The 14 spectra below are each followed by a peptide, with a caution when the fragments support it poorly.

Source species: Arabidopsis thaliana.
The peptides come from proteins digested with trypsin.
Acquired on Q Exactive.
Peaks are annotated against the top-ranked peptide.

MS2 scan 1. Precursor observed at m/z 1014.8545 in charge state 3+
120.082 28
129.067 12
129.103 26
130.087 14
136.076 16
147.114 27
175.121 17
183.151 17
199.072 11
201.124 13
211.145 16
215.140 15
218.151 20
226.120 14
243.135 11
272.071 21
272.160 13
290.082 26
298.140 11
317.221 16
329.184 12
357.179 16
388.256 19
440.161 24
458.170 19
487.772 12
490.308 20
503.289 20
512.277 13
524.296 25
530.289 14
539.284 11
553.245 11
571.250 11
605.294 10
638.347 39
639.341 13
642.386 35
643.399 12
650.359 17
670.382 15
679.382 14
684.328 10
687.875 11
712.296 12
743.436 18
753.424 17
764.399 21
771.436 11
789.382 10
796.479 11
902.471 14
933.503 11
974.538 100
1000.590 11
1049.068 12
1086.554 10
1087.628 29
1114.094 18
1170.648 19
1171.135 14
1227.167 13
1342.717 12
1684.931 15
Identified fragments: 147.114: y1, 218.151: y2, 388.256: y4, 503.289: y5, 650.359: y6, 764.399: y7, 974.538: y9, 487.772: y9(2+), 1087.628: y10, 357.179: b4, 670.382: b7, 771.436: b8, 129.103: y1-H2O, 130.087: y1-NH3, 201.124: y2-NH3, 539.284: b6-H2O, 753.424: b8-H2O, 329.184: a4, 642.386: a7, 743.436: a8, 712.296: int PNQDQE, 120.082: imm(F)
Assignment: ADGLVTLTPNQDQEASSEVLPINFN(deam)GLAK
Match confidence: 90%
Lower-ranked matches: none found
Matched intensity: 44% | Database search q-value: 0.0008

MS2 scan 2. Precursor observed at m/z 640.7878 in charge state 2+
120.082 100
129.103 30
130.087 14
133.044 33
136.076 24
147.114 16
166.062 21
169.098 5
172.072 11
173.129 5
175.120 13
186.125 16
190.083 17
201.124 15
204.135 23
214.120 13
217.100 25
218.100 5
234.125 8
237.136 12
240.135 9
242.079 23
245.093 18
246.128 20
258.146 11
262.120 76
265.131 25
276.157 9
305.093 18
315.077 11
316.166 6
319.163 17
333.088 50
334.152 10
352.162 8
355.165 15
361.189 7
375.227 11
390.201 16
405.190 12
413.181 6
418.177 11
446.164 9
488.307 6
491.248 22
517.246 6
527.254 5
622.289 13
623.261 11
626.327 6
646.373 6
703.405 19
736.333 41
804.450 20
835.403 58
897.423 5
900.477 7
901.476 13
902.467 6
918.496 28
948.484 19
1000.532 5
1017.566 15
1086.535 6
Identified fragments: 147.114: y1, 204.135: y2, 319.163: y3, 390.201: y4, 491.248: y5, 622.289: y6, 736.333: y7, 835.403: y8, 948.484: y9, 333.088: b3, 129.103: y1-H2O, 130.087: y1-NH3, 186.125: y2-H2O, 315.077: b3-H2O, 305.093: a3, 418.177: int NMTA, 133.044: imm(C(cam))
Assignment: N(deam)GC(cam)IVNMTADGK
Match confidence: 98%
Lower-ranked matches: none found
Matched intensity: 36% | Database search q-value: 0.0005

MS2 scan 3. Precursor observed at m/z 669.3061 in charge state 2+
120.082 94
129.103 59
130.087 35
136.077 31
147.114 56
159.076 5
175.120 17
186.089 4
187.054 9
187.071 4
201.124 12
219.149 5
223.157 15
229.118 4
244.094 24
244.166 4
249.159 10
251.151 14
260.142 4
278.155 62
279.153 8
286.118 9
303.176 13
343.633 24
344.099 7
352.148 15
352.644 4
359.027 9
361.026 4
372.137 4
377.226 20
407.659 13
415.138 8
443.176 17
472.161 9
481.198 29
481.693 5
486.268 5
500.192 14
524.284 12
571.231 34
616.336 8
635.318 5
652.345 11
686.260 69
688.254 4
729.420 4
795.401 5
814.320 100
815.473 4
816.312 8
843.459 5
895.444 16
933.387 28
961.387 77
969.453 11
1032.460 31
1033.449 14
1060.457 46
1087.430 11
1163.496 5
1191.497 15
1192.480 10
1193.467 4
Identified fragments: no assignments
Assignment: unknown

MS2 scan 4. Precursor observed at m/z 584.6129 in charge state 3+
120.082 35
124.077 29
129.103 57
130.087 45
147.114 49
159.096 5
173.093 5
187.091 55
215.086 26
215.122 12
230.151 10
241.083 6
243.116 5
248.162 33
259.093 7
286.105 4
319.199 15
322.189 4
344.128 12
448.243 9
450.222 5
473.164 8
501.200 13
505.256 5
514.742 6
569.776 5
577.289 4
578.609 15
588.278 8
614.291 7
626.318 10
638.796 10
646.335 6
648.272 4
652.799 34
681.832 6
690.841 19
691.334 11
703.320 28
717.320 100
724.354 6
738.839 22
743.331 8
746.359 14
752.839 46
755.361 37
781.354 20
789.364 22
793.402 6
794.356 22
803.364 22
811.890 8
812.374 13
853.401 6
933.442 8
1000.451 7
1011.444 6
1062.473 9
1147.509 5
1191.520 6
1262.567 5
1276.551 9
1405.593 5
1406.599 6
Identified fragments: 147.114: y1, 248.162: y2, 319.199: y3, 448.243: y4, 577.289: y5, 724.354: y6, 853.401: y7, 505.256: y8(2+), 569.776: y9(2+), 626.318: y10(2+), 690.841: y11(2+), 746.359: y12(2+), 501.200: b4, 614.291: b5, 743.331: b6, 450.222: b7(2+), 514.742: b8(2+), 588.278: b9(2+), 652.799: b10(2+), 717.320: b11(2+), 752.839: b12(2+), 803.364: b13(2+), 129.103: y1-H2O, 130.087: y1-NH3, 230.151: y2-H2O, 681.832: y11-H2O(2+), 243.116: b2-H2O, 1011.444: b8-NH3, 794.356: b13-H2O(2+), 578.609: precursor-H2O(3+), 173.093: int AT, 241.083: int E(-h2o)E, 259.093: int EE, 120.082: imm(F)
Assignment: M(ox)LE(-h2o)EIEREFEEATK
Match confidence: 50%
Lower-ranked matches: M(ox)LEE(-h2o)IEREFEEATK (prob. 20%)

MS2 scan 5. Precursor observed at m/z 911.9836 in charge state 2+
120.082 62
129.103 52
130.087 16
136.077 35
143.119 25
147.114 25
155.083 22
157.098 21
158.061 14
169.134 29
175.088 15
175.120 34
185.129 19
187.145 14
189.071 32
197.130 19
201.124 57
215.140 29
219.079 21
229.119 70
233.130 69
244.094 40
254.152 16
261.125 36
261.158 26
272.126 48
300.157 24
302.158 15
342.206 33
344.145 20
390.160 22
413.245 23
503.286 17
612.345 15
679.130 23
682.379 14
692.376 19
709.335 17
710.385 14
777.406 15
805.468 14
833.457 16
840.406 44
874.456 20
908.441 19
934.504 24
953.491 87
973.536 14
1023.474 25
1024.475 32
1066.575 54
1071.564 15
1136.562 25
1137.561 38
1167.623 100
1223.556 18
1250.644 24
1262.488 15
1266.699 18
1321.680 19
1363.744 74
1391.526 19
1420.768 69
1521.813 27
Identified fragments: 175.120: y1, 840.406: y6, 953.491: y7, 1066.575: y8, 1167.623: y9, 1266.699: y10, 1363.744: y11, 682.379: y11(2+), 1420.768: y12, 1521.813: y13, 189.071: b2, 302.158: b3, 709.335: y5-NH3, 254.152: int GPV, 120.082: imm(F)
Assignment: GMLTGPVTILNW(diox)SFVR
Match confidence: 85%
Lower-ranked matches: none found
Matched intensity: 34% | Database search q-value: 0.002

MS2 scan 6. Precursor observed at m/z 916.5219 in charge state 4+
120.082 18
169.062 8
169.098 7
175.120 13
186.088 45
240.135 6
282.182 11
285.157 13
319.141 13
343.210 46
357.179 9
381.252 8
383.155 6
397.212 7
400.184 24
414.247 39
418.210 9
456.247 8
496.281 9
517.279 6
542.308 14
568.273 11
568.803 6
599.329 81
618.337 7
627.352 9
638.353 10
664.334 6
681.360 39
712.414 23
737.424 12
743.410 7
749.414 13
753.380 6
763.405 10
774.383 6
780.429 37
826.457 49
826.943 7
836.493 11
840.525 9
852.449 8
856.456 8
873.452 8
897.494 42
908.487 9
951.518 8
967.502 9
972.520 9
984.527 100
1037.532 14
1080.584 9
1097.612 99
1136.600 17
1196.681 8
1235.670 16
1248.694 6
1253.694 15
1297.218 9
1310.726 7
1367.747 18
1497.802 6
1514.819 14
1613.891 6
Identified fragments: 175.120: y1, 1248.694: y24(2+), 1297.218: y25(2+), 743.410: b7, 737.424: b14(2+), 285.157: b3-H2O, 240.135: b5-H2O(2+), 120.082: imm(F)
Assignment: SSKPPFVIVLPPPNVTGALHIGHALTSAIEDTIIR picked at isotope +2
Match confidence: 40%
Lower-ranked matches: none found

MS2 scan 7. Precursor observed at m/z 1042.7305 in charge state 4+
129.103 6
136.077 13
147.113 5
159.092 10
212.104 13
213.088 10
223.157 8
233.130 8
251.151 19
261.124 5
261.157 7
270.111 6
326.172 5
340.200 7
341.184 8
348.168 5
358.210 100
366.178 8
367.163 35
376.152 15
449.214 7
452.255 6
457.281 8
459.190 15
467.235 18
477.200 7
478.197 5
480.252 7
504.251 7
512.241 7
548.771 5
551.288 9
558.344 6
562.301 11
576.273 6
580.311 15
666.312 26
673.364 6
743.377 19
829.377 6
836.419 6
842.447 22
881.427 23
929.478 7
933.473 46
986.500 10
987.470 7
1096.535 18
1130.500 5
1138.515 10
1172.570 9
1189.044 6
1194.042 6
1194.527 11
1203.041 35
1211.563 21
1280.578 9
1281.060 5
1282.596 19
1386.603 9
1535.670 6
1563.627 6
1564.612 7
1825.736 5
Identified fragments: 147.113: y1, 261.157: y2, 358.210: y3, 457.281: y4, 673.364: y6, 836.419: y7, 933.473: y8, 467.235: y8(2+), 1096.535: y9, 548.771: y9(2+), 1211.563: y10, 1282.596: y11, 881.427: y16(2+), 251.151: b2, 366.178: b3, 580.311: b5, 743.377: b6, 842.447: b7, 929.478: b8, 986.500: b9, 1172.570: b10, 1138.515: b20(2+), 1203.041: b21(2+), 1535.670: b28(2+), 129.103: y1-H2O, 340.200: y3-H2O, 341.184: y3-NH3, 1194.527: y10-NH3, 348.168: b3-H2O, 449.214: b4-H2O, 562.301: b5-H2O, 1194.042: b21-H2O(2+), 223.157: a2, 212.104: int PN, 213.088: int PD, 233.130: int YP-CO, 261.124: int YP, 270.111: int GPD, 326.172: int PDL, 367.163: int PGPD, 376.152: int DYP, 477.200: int PYDT, 512.241: int PDLAD, 551.288: int PGPDLA, 576.273: int PYDTV, 136.077: imm(Y), 159.092: imm(W)
Assignment: HLDTIYVSGWQC(cam)SSTHTSTNEPGPDLADYPYDTVPNK picked at isotope +2
Match confidence: 99%
Lower-ranked matches: none found
Matched intensity: 83% | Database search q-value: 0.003

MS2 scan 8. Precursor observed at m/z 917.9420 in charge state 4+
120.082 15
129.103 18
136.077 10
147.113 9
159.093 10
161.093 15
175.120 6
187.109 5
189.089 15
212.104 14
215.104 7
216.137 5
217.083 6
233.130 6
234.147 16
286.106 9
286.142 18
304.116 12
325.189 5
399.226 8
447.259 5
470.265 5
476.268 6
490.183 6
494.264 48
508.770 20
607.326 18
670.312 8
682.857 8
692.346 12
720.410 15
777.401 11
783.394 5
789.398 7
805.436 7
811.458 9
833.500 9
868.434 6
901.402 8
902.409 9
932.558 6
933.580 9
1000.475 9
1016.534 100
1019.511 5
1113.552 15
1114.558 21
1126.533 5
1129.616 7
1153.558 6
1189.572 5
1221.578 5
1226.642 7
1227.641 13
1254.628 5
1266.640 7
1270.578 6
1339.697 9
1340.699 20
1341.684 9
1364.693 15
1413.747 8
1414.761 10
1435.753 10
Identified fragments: 147.113: y1, 234.147: y2, 476.268: y4, 692.346: y6, 805.436: y7, 1016.534: y9, 508.770: y9(2+), 1129.616: y10, 1189.572: y31(3+), 189.089: b2, 304.116: b3, 490.183: b5, 129.103: y1-H2O, 216.137: y2-H2O, 286.106: b3-H2O, 161.093: a2, 286.142: int PTS, 325.189: int IPN, 670.312: int PNISEE, 120.082: imm(F), 159.093: imm(W)
Assignment: TSDADWESSFFISHKPTSNIC(cam)QIPNISEELSK picked at isotope +1
Match confidence: 85%
Lower-ranked matches: none found
Matched intensity: 43% | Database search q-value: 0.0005

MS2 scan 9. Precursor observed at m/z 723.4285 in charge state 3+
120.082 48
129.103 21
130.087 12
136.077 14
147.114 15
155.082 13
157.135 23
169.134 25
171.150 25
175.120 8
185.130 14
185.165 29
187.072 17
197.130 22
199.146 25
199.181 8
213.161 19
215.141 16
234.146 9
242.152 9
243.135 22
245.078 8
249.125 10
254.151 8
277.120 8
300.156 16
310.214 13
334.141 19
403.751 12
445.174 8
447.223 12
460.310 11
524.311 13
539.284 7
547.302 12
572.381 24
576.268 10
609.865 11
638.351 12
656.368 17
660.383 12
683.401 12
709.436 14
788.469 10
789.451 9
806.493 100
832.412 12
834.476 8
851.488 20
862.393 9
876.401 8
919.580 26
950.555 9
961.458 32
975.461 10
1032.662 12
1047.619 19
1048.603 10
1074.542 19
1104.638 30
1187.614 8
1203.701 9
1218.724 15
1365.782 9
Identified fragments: 147.114: y1, 234.146: y2, 460.310: y4, 851.488: y7, 950.555: y8, 1047.619: y9, 524.311: y9(2+), 1104.638: y10, 1203.701: y11, 806.493: y15(2+), 185.130: b2, 242.152: b3, 656.368: b7, 1218.724: b13, 129.103: y1-H2O, 130.087: y1-NH3, 539.284: b6-H2O, 638.351: b7-H2O, 834.476: b9-H2O, 157.135: a2, 254.151: int VGP, 310.214: int PVL, 136.077: imm(Y)
Assignment: ALGVDTVPVLVGPVS(fo)YLLLSK
Match confidence: 85%
Lower-ranked matches: none found
Matched intensity: 39% | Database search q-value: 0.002

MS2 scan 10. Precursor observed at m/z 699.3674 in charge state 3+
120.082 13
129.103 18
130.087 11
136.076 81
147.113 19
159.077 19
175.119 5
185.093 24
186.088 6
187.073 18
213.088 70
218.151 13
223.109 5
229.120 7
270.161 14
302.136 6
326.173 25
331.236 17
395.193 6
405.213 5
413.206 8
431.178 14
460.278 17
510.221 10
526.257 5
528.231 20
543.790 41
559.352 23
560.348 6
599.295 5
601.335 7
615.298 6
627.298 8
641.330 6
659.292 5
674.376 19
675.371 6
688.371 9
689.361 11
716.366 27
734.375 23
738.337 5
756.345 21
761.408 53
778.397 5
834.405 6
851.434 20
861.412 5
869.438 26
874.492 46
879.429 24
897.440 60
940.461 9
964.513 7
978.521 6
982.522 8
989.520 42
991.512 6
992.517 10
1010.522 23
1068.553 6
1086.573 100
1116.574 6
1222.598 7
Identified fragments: 147.113: y1, 218.151: y2, 331.236: y3, 460.278: y4, 559.352: y5, 674.376: y6, 761.408: y7, 874.492: y8, 989.520: y9, 1086.573: y10, 543.790: y10(2+), 405.213: b3, 734.375: b6, 897.440: b7, 1010.522: b8, 1222.598: b10, 129.103: y1-H2O, 130.087: y1-NH3, 1068.553: y10-H2O, 601.335: b5-H2O, 716.366: b6-H2O, 879.429: b7-H2O, 992.517: b8-H2O, 185.093: int PD-CO, 213.088: int PD, 229.120: int LS(fo), 302.136: int SDV, 326.173: int LPD, 413.206: int PDLS, 431.178: int DLSD, 528.231: int PDLSD, 627.298: int PDLSDV, 120.082: imm(F), 136.076: imm(Y)
Assignment: KFETLS(fo)YLPDLSDVELAK
Match confidence: 85%
Lower-ranked matches: none found
Matched intensity: 76%

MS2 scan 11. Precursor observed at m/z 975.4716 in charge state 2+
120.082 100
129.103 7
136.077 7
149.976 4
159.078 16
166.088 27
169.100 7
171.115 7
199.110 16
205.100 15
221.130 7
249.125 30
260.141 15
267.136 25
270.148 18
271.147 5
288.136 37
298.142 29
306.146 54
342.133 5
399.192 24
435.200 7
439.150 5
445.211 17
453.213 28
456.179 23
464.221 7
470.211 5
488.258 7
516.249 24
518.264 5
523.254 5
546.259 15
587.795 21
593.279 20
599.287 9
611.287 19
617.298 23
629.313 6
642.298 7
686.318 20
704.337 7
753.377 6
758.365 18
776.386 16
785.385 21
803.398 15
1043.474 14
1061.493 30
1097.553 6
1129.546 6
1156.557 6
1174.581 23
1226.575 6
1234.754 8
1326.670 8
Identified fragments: 166.088: y1, 267.136: y2, 199.110: b2, 270.148: b3, 399.192: b4, 546.259: b5, 617.298: b6, 704.337: b7, 803.398: b8, 1061.493: b11, 1174.581: b12, 249.125: y2-H2O, 306.146: y3-H2O, 453.213: y4-H2O, 611.287: y6-H2O, 758.365: y7-H2O, 1129.546: y11-H2O, 599.287: b6-H2O, 686.318: b7-H2O, 785.385: b8-H2O, 1043.474: b11-H2O, 1156.557: b12-H2O, 171.115: a2, 518.264: a5, 159.078: int AS, 169.100: int PA, 205.100: int FG, 298.142: int PAE, 445.211: int PAEF, 516.249: int PAEFA, 120.082: imm(F)
Assignment: TPAEFASVGSNIFGTFGTF
Match confidence: 99%
Lower-ranked matches: none found
Matched intensity: 73% | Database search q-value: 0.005 | Cleavage: one end was not made by the enzyme

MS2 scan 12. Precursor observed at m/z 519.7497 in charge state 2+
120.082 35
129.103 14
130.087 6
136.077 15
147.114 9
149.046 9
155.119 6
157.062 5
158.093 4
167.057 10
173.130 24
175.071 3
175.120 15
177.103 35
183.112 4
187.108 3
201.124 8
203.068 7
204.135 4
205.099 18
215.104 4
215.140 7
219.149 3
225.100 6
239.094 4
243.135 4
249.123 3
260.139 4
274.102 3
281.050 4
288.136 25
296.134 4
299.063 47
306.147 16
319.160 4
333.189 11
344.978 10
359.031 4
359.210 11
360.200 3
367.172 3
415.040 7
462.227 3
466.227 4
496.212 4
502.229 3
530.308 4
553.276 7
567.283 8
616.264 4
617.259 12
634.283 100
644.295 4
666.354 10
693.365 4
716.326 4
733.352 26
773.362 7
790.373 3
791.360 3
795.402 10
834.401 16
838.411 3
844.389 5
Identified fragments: 175.120: y1, 333.189: y3, 634.283: y6, 733.352: y7, 834.401: y8, 205.099: b2, 306.147: b3, 158.093: y1-NH3, 617.259: y6-NH3, 716.326: y7-NH3, 288.136: b3-H2O, 502.229: b5-H2O, 177.103: a2, 173.130: int TV-CO, 183.112: int TV-H2O, 187.108: int VN(deam)-CO, 201.124: int TV, 215.104: int VN(deam), 249.123: int FT, 120.082: imm(F)
Assignment: GFTVN(deam)GETGR
Match confidence: 80%
Lower-ranked matches: none found

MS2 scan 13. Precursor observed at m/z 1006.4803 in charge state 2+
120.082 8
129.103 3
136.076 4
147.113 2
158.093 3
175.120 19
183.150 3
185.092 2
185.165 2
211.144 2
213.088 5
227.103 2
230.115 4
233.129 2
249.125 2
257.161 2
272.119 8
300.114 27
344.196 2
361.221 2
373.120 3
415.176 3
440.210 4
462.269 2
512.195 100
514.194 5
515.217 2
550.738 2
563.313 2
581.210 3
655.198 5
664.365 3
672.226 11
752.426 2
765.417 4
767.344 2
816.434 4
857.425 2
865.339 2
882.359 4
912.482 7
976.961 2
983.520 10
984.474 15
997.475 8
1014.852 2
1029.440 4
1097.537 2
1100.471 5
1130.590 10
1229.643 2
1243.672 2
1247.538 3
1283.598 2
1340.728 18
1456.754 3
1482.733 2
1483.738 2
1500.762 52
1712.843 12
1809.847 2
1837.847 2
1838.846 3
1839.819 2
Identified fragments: 175.120: y1, 361.221: y3, 462.269: y4, 563.313: y5, 664.365: y6, 765.417: y7, 912.482: y8, 983.520: y9, 1130.590: y10, 1243.672: y11, 1340.728: y12, 1500.762: y13, 1712.843: y15, 300.114: b2, 512.195: b4, 672.226: b5, 882.359: b7, 1029.440: b8, 515.217: b8(2+), 1100.471: b9, 550.738: b9(2+), 1247.538: b10, 1837.847: b16, 158.093: y1-NH3, 257.161: y2-NH3, 344.196: y3-NH3, 1483.738: y13-NH3, 655.198: b5-NH3, 865.339: b7-NH3, 272.119: a2, 1809.847: a16, 997.475: precursor-H2O(2+), 183.150: int PI-CO, 185.092: int PD-CO, 211.144: int PI, 213.088: int PD, 249.125: int FT, 373.120: int PDC(cam), 120.082: imm(F), 1838.846: b16+i
Assignment: C(pyrocam)RPDC(cam)PIFAFTTTTSVR
Match confidence: 75%
Lower-ranked matches: none found

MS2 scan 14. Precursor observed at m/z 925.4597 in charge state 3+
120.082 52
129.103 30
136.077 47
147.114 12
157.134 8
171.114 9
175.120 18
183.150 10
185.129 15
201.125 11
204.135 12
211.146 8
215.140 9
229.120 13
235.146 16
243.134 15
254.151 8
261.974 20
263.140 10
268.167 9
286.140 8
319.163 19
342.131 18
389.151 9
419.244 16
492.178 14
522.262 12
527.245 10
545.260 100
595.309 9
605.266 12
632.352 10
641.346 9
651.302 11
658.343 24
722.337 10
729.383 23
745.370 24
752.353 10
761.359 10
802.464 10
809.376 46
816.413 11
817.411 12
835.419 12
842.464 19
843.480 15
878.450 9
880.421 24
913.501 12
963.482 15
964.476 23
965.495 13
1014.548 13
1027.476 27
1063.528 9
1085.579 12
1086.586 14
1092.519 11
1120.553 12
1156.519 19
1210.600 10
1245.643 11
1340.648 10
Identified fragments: 147.114: y1, 522.262: y4, 752.353: y6, 809.376: y7, 880.421: y8, 1027.476: y9, 1156.519: y10, 1340.648: y12, 263.140: b2, 651.302: b6, 722.337: b7, 835.419: b8, 964.476: b9, 1063.528: b10, 129.103: y1-H2O, 816.413: y8-CH4SO, 963.482: y9-CH4SO, 1092.519: y10-CH4SO, 817.411: b8-H2O, 235.146: a2, 120.082: imm(F), 136.077: imm(Y)
Assignment: VYTESAAIEVLDAAALEFAGTEDM(ox)IK picked at isotope +1
Match confidence: 99%
Lower-ranked matches: none found
Matched intensity: 41% | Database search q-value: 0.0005